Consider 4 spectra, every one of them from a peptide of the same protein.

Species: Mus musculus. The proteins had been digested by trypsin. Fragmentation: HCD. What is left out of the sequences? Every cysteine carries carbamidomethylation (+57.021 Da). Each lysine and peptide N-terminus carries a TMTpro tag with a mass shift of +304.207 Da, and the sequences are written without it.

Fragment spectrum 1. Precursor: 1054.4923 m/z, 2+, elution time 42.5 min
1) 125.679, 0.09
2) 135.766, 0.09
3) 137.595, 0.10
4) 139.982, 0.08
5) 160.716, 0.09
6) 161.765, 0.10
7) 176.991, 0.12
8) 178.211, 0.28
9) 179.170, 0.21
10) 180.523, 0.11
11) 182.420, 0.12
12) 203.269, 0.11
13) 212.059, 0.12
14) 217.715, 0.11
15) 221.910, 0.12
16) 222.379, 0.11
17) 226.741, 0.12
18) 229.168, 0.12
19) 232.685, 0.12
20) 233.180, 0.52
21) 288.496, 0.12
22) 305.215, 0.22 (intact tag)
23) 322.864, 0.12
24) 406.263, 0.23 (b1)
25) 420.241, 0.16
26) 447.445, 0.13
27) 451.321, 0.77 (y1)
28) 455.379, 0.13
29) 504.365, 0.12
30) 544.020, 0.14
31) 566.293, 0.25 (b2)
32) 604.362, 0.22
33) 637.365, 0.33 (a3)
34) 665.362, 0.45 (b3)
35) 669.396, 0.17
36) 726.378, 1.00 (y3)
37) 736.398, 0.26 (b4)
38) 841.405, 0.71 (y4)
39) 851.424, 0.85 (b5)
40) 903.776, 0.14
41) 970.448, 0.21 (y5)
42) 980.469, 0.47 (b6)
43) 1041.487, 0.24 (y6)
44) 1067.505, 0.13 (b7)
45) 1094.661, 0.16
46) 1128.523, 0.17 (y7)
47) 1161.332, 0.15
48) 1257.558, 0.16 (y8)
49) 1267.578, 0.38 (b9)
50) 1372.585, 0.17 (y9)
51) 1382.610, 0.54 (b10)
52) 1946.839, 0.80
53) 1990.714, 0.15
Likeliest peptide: TCVADESAEN(deam)CDK
Conf.: high, 99%

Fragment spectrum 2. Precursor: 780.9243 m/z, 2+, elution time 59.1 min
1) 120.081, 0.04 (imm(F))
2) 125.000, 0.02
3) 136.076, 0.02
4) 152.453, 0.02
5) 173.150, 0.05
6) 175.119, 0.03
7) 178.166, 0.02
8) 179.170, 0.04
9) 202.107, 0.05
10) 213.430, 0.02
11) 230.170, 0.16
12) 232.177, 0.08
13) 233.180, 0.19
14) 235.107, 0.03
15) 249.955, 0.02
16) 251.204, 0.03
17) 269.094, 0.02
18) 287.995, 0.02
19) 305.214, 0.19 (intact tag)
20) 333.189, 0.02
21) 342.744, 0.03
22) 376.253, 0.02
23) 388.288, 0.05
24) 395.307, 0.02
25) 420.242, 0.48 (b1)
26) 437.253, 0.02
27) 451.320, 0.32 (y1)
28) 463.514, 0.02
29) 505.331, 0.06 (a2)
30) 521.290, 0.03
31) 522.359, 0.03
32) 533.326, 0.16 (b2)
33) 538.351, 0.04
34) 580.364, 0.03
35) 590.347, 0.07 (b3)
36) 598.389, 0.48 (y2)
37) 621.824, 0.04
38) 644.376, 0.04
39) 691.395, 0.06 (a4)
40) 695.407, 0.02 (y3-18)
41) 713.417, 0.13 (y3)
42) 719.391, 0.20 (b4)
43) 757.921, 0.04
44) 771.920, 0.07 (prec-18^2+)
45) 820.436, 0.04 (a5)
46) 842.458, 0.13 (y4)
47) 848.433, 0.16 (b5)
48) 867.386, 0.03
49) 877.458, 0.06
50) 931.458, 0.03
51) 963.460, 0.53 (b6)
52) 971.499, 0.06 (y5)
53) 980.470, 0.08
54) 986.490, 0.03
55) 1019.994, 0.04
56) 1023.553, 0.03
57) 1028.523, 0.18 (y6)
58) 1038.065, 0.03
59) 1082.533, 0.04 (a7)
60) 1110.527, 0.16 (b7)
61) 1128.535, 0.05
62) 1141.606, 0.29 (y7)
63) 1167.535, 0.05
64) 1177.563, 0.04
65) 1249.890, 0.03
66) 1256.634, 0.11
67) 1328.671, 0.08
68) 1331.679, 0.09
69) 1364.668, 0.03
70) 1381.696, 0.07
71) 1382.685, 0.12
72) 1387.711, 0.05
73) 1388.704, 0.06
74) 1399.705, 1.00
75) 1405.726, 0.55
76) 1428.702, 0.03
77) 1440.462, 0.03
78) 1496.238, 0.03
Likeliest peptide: DLGEEN(deam)FK
Conf.: high, 99%

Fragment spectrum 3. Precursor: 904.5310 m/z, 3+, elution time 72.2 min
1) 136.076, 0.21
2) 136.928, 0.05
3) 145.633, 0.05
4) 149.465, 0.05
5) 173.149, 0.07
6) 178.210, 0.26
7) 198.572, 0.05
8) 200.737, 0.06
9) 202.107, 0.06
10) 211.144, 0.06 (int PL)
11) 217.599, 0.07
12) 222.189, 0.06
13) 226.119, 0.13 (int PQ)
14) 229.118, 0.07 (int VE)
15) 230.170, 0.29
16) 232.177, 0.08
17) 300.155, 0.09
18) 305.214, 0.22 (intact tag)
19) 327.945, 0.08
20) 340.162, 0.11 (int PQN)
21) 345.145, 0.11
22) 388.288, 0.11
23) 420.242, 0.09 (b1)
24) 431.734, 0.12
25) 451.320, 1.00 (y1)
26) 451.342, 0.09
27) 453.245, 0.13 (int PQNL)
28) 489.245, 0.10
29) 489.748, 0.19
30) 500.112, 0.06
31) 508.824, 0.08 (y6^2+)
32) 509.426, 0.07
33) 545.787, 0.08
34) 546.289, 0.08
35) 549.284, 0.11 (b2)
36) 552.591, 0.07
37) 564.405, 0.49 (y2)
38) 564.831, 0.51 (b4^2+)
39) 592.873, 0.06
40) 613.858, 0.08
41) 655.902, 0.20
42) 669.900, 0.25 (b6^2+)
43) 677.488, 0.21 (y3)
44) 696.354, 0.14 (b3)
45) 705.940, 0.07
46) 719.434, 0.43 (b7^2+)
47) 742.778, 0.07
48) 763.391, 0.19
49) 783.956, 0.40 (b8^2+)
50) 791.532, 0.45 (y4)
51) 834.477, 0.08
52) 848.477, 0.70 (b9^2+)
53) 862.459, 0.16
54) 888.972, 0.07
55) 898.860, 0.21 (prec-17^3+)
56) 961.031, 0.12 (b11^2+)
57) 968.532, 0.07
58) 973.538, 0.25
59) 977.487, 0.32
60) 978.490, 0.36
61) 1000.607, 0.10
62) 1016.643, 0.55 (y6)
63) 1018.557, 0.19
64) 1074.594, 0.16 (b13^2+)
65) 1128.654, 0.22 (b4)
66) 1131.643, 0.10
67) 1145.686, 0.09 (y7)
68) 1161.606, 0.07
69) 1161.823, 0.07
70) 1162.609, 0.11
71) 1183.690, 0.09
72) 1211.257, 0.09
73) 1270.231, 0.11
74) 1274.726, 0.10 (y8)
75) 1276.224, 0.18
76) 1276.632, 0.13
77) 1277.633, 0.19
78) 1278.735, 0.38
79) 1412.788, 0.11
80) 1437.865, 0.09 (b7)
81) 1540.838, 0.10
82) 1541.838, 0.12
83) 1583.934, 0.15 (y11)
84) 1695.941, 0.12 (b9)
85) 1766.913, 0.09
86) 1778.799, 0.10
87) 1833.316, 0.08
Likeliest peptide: DEFKPLVEEPQNLIK
Conf.: high, 99%

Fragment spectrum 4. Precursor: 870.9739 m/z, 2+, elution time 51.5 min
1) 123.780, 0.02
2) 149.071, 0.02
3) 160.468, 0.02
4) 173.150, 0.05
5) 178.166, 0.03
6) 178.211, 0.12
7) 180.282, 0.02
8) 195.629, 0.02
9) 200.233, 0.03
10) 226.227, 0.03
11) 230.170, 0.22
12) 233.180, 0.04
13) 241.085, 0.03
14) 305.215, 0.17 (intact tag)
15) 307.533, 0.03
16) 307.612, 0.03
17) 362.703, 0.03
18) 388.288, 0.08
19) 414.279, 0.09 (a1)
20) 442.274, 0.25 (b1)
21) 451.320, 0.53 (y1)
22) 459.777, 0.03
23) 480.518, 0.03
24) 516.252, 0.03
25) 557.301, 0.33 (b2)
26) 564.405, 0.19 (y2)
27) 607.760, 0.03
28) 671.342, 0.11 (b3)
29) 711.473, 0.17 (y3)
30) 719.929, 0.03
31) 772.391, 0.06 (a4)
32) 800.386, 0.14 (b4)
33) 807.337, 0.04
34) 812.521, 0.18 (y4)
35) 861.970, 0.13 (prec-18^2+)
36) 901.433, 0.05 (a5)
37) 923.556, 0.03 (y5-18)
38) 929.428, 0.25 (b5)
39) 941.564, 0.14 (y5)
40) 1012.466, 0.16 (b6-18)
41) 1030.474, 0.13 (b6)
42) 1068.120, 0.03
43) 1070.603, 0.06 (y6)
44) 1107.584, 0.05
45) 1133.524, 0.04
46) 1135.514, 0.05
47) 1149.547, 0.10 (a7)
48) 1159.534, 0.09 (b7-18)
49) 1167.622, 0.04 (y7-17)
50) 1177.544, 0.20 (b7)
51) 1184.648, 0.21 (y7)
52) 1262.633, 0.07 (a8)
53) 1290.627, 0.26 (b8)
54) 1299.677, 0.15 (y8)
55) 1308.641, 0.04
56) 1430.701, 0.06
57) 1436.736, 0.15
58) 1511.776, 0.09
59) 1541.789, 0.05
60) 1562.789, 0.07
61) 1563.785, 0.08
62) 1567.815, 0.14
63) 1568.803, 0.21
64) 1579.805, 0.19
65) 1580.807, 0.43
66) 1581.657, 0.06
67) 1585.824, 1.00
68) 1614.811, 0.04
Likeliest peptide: HDNEETFLK
Conf.: high, 99%

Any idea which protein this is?
Albumin (ALB, P02768, Homo sapiens).

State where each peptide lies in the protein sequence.
DLGEENFK (37-44), TCVADESAENCDK (76-88), HDNEETFLK (152-160), DEFKPLVEEPQNLIK (399-413).

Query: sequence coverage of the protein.
Coverage 7% (45/609 residues).